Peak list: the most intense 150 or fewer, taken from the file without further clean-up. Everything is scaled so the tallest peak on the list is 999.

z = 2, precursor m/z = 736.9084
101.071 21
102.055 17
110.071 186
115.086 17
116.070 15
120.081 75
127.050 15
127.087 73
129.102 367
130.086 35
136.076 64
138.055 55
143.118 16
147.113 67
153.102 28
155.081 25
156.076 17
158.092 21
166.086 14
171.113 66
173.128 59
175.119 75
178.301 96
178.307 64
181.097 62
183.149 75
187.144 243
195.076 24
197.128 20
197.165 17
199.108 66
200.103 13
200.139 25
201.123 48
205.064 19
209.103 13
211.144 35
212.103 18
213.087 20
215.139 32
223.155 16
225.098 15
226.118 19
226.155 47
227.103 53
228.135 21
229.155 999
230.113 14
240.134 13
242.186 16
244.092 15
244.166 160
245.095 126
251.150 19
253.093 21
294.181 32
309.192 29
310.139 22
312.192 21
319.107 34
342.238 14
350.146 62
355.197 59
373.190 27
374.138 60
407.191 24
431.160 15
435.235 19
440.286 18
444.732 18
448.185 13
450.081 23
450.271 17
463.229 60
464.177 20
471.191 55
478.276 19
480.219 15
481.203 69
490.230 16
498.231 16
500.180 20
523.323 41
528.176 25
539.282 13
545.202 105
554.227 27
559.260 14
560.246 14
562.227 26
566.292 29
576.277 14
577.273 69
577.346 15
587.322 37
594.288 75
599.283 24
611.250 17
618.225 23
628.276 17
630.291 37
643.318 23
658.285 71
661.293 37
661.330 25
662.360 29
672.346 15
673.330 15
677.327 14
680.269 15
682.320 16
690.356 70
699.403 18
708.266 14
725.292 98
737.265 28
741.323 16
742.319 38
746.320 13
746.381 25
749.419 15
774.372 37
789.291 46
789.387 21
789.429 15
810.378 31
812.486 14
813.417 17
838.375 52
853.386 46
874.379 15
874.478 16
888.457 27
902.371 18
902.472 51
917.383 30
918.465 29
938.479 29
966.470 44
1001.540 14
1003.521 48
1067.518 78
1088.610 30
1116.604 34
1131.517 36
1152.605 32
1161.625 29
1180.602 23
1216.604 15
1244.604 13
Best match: TPLPDHINIVEPK (prob. 0.90)
Theoretical neutral mass: 1471.8035 Da
Mass error: -0.8 ppm
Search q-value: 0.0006
Taxon: Scylla paramamosain
Residues whose order the peaks leave open: T1-P2, P4-H6, V10-E11
Fragment assignments:
  102.055 imm(E)
  110.071 imm(H)
  129.102 y(1)-H2O
  130.086 y(1)-NH3
  147.113 y(1)
  171.113 a(2)
  181.097 b(2)-H2O
  199.108 b(2)
  226.155 y(2)-H2O
  244.166 y(2)
  294.181 b(3)-H2O
  312.192 b(3)
  355.197 y(3)-H2O
  444.732 b(8)++
  643.318 b(6)-H2O
  661.330 b(6)
  699.403 y(6)
  812.486 y(7)
  888.457 b(8)
  1001.540 b(9)
  1161.625 y(10)

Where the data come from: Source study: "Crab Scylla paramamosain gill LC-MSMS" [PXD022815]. The sample comes from Scylla paramamosain. Label-free proteomics of mud crab gills to study responses to low (5 ppt) and high (33 ppt) salinity compared with 25 ppt control, after 6 hours and 10 days of exposure. Three individuals per group were sampled. The protease used was trypsin. Fragmentation: HCD; instrument: Orbitrap Fusion Lumos.